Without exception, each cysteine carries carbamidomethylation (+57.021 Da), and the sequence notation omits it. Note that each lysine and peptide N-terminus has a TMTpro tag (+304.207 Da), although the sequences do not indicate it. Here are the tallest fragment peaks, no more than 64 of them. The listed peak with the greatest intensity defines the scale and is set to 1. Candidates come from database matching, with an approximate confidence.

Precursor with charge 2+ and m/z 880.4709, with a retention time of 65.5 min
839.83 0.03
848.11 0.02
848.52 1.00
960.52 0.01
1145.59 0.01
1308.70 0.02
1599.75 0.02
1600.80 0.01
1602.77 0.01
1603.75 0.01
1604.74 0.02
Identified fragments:
| m/z | ion |
|---|---|
| 1308.70 | y12 |
Sequence: M[Oxidation]YNASASTLNLVR
Assignment confidence: very likely, 90%
Precursor error: +0.8 ppm
Share of listed intensity explained: 2%
Backbone bonds with an ion: 1 of 12
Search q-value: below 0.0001
Precursor neutral mass: 1758.927 Da
Stretches of unproven order: Y2-R13

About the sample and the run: Source organism: Streptomyces formicae. Experimental condition: material: whole-cell biomass; medium: SFM agar; time: 5 days growth. Digestion: trypsin. Tandem mass spectra were obtained on Orbitrap Eclipse by means of CID fragmentation. MS2 resolution: low (0.5 m/z tolerance).